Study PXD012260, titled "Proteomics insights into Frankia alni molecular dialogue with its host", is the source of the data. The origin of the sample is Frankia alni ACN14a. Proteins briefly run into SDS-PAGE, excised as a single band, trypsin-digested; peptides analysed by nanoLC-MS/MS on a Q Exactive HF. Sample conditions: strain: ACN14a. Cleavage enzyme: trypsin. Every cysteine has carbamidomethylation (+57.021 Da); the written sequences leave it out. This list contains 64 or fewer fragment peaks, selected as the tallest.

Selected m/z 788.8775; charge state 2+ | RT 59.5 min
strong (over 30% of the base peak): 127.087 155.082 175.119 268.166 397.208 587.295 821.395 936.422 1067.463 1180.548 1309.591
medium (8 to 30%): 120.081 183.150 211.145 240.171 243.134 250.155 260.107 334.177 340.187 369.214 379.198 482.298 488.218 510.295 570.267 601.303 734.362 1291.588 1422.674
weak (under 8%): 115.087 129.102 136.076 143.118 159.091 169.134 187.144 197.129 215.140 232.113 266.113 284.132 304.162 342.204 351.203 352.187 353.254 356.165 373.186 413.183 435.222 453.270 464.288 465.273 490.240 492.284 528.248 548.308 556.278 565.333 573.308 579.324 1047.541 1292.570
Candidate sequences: {"GPLELMDSFPWER": "99%"}
Modified residues: none | Calculated monoisotopic mass: 1575.7392 Da | Share of listed intensity explained: 84% | Bonds covered: 11 of 12 | Taxon: Frankia alni | Order taken from the database: G1-P2
Fragment ions: imm F 120.081 | a2 127.087 | b2 155.082 | imm W 159.091 | y1 175.119 | int. PL-CO 183.150 | int. PL 211.145 | int. LE-CO 215.140 | a3 240.171 | int. LE 243.134 | b3-H2O 250.155 | b3 268.166 | y2 304.162 | int. PLE 340.187 | a4 369.214 | b4-H2O 379.198 | b4 397.208 | int. PWE 413.183 | int. PLEL 453.270 | a5 482.298 | y3 490.240 | b5-H2O 492.284 | b5 510.295 | y4-NH3 570.267 | y4 587.295 | y5 734.362 | y6 821.395 | y7 936.422 | y8 1067.463 | y9 1180.548 | y10-H2O 1291.588 | y10-NH3 1292.570 | y10 1309.591 | y11 1422.674